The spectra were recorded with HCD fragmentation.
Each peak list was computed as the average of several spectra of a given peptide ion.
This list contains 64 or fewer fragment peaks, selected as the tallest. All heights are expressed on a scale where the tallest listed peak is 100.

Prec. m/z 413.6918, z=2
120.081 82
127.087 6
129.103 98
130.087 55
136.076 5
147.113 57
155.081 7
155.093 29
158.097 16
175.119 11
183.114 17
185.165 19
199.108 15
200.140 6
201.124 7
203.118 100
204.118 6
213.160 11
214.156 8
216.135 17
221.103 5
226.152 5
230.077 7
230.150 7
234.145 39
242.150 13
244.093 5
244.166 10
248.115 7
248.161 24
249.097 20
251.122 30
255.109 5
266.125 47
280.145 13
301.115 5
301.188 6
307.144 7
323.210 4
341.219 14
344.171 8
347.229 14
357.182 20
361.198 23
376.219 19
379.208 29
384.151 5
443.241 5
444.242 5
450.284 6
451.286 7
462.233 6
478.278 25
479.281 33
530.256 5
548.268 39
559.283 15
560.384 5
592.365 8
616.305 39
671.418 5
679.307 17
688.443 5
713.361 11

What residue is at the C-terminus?
Lysine [K].

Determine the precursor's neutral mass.
825.369 Da = 2 × (m/z − 1.00728).

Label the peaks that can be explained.
120.081: immonium F, 129.103: y1-H2O, 130.087: y1-NH3, 147.113: y1, 230.077: internal GDG, 230.150: y2-H2O, 244.093: internal DGA, 248.161: y2, 251.122: a2, 266.125: y6-NH3(2+), 301.115: internal GDGA, 301.188: y3-H2O, 376.219: y4, 530.256: y6-H2O, 548.268: y6, 679.307: y7

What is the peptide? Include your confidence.
1. FMGDGATK - 99%

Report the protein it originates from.
Prophage repressor CohE (cohE, P75974), residues 39 to 46.

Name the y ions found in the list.
y1, y2, y4, y6 and y7.

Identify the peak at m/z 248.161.
What appears at m/z 248.161 is y2, namely the last 2 residues (TK), charge 1+.